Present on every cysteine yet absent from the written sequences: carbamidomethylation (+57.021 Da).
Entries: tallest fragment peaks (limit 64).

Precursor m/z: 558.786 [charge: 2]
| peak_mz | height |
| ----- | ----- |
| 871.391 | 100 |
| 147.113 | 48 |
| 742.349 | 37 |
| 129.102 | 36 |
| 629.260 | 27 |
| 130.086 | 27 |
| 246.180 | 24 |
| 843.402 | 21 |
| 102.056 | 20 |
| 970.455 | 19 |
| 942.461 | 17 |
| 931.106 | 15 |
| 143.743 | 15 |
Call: [+27.9949]-SNRENIEVK
Assignment confidence: 75%
Competing matches: S[+27.9949]NRENIEVK - 5%; something else - 20%
Observed mass: 1115.557 Da
What each peak is for the first candidate: y1 (147.11) | y2 (246.18) | b5 (629.26) | b6 (742.35) | b7 (871.39) | b8 (970.46) | y1-H2O (129.10) | y1-NH3 (130.09) | a8 (942.46) | Imm-E (102.06)

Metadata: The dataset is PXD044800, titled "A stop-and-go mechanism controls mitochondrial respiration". The material is from Saccharomyces cerevisiae. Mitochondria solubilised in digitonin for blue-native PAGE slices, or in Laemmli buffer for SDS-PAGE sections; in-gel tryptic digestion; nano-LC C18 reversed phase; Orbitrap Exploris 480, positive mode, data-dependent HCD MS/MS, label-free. Recorded for this sample: material: mitochondria. Digestion was done with trypsin. The data come from Orbitrap Exploris 480.